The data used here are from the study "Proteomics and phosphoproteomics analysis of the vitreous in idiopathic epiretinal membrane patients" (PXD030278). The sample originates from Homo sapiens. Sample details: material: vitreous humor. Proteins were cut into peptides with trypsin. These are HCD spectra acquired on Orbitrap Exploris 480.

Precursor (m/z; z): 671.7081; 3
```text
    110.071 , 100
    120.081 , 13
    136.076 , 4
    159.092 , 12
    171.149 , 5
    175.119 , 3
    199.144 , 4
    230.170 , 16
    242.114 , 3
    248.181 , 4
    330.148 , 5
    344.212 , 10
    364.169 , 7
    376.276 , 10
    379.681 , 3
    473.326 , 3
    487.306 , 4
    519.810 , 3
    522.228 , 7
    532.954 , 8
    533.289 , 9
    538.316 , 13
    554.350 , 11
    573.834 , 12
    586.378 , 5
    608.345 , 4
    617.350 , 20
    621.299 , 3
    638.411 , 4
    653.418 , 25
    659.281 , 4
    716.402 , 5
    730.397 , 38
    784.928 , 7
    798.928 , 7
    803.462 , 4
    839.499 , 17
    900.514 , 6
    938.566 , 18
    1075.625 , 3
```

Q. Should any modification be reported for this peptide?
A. Yes, the peptide bears a TMT 6/10/11-plex tag on the N-terminus.

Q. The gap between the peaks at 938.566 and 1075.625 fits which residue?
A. The peaks are 137.059 apart, matching histidine (H) with residue mass 137.059.

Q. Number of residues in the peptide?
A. Length: 16 residues.

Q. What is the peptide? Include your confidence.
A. [TMT6plex]-NPLVWVHASPEHVVVT, confident

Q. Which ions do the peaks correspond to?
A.
| m/z | ion |
|---|---|
| 110.07 | imm. H |
| 159.09 | imm. W |
| 171.15 | int. VV-CO |
| 199.14 | int. VV |
| 230.17 | whole tag |
| 344.21 | b1 |
| 538.32 | b7(2+) |
| 554.35 | b3 |
| 573.83 | b8(2+) |
| 608.35 | b9-H2O(2+) |
| 617.35 | b9(2+) |
| 653.42 | b4 |
| 730.40 | b11(2+) |
| 798.93 | b12(2+) |
| 839.50 | b5 |
| 938.57 | b6 |
| 1075.63 | b7 |

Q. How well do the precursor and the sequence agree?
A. By calculation the m/z is 671.7088, which means an error of -1.1 ppm.

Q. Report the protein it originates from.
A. Inter-alpha-trypsin inhibitor heavy chain H4 (ITIH4, Q14624), residues 789 to 804.

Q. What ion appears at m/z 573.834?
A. mz=573.834; ion=b8(2+); description=the first 8 residues (NPLVWVHA), charge 2+

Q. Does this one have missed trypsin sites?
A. None were missed.